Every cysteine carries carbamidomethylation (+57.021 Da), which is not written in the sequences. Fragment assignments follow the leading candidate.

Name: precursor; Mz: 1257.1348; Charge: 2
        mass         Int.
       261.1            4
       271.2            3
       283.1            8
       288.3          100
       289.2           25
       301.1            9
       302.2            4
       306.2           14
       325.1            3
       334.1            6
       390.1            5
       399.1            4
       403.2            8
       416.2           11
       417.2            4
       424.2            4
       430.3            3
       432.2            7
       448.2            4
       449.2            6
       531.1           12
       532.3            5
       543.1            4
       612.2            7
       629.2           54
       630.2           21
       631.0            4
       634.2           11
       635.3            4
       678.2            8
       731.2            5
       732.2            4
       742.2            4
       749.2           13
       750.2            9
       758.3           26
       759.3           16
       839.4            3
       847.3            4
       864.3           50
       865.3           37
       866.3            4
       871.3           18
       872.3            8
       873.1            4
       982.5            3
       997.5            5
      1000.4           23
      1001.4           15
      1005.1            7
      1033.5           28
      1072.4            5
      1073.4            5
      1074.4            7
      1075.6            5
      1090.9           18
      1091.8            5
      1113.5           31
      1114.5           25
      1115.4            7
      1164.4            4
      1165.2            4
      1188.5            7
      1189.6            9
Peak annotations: y2 +IR at 288.3 | y3 +D at 403.2 | y5 +PE at 629.2 | y6 +E at 758.3 | y7 +I at 871.3 | y8 +E at 1000.4 | y9 +L at 1113.5 | y18²⁺ at 1033.5 | b2 +WF at 334.1 | b3 +D at 449.2 | b5 +GK at 634.2 | b6 +D at 749.2 | b7 +D at 864.3 | b10 +PNL at 1188.5 | y5-NH3 at 612.2 | b6-H2O at 731.2 | b7-NH3 at 847.3 | a2 at 306.2 | y5 13C at 630.2 | b5 13C at 635.3 | y6 13C at 759.3 | y7 13C at 872.3 | y8 13C at 1001.4 | y9 13C at 1114.5
Assignment: WFDGKDDPNLVILEIEPEDIR
Certainty: very strong, 99%
Monoisotopic mass: 2512.2486 Da | From protein: General stress protein 26 (ydaG, P80238) | Residues: 106-126 | Organism: Bacillus subtilis | Measured neutral mass: 2512.255 Da

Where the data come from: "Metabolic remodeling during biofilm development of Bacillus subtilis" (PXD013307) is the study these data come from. The sample analysed here came from Bacillus subtilis subsp. subtilis NCIB 3610 = ATCC 6051 = DSM 10. Experimental condition: strain: NCIB 3610; material: pellicle biofilm cells; time: 28 h. Enzyme: trypsin. Precursors were fragmented using HCD. Fragment tolerance: 0.5 m/z.